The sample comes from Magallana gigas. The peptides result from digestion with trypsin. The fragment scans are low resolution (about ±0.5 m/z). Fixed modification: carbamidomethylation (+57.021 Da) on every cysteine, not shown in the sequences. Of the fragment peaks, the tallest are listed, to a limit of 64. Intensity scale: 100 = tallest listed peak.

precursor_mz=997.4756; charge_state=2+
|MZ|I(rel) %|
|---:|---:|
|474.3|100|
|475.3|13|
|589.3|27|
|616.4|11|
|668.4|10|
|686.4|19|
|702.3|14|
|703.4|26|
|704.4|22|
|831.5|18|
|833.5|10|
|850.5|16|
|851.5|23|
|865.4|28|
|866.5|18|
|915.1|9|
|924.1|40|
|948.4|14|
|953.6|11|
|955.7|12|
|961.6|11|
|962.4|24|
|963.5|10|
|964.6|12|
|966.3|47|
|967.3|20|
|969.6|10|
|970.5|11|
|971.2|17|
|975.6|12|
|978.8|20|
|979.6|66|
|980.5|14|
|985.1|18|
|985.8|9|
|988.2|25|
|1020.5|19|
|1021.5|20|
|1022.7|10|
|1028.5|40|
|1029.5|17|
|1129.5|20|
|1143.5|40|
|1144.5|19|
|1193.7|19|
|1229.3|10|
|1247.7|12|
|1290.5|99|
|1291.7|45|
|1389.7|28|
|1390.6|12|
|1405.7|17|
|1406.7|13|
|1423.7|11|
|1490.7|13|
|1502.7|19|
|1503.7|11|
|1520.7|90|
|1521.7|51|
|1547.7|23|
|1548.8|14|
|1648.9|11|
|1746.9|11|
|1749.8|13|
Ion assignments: y4 474.3, y5 589.3, y6 702.3, y7 865.4, y8 1028.5, y9 1143.5, y10 1290.5, y11 1389.7, y12 1490.7, y13 1547.7, y14 1648.9, y15 1749.8, y16^2 924.1, b8 851.5, b9 966.3, b10 1129.5, b12 1405.7, b13 1520.7, b15 1746.9, b8-H2O 833.5, b9-H2O 948.4, b13-H2O 1502.7, b7-H2O or y11-H2O^2 686.4, y4 isotope 475.3, y7 isotope 866.5, b9 isotope 967.3, y8 isotope 1029.5, y9 isotope 1144.5, y10 isotope 1291.7, y11 isotope 1390.6, b12 isotope 1406.7, b13-H2O isotope 1503.7, b13 isotope 1521.7, y13 isotope 1548.8
Suggested sequence: FPTTGTVFDYYIDPETK
How sure: 99%
Modifications: none; Theoretical neutral mass: 1992.9357 Da; Backbone bonds with an ion: 14 of 16